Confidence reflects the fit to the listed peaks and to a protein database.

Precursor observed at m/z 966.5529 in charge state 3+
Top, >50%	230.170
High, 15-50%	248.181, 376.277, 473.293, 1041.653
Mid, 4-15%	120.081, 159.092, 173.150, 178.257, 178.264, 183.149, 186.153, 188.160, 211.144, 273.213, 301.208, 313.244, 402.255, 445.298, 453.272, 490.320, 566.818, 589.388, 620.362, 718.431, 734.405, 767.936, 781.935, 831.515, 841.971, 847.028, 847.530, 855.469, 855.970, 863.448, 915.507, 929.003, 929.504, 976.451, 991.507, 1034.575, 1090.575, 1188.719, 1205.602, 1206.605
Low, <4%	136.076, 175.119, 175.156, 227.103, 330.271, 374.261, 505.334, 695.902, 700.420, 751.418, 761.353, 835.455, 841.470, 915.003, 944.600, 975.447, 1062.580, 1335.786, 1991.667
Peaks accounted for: y1 at 376.28, y2 at 490.32, y3 at 589.39, y4 at 718.43, y5 at 831.52, y6 at 944.60, y7 at 1041.65, y8 at 1188.72, y9 at 1335.79, y10 2+ at 847.03, b1 at 301.21, b2 at 402.26, b3 at 473.29, b4 at 620.36, b5 at 734.41, b6 at 863.45, b7 at 991.51, b8 at 1090.58, b9 at 1205.60, b10 2+ at 781.94, b11 2+ at 855.47, b12 2+ at 929.00, y4-H2O at 700.42, a1 at 273.21, a2 at 374.26, a3 at 445.30, a6 at 835.46, a8 at 1062.58, int(PL-CO) at 183.15, int(PL) at 211.14, int(PLIE) at 453.27, int(K[+229.1629]F) at 505.33, imm F at 120.08, intact tag at 230.17, y10 2+ 13C at 847.53, b11 2+ 13C at 855.97, b12 2+ 13C at 929.50, b9 13C at 1206.61
Interpretation: [+229.1629]-ATAFNEQVDK[+229.1629]FFPLIEVNK[+229.1629]
Confidence: 0.99
Next best: none
Mods: a TMT 6/10/11-plex tag on the N-terminus, a TMT 6/10/11-plex tag on K10 and a TMT 6/10/11-plex tag on K19
Mass error: +2.1 ppm
Cleavages seen: 18 of 18
Stretches of unproven order: none

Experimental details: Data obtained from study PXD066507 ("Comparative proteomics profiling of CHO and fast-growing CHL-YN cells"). organism=Cricetulus griseus. Sample conditions: tmt channels: CHO-K1-IgG cells, CHL-YN-IgG cells, lung tissue (triplicates); fraction: 24. Digest: trypsin. Mass spectrometer Orbitrap Fusion Lumos, fragmentation HCD.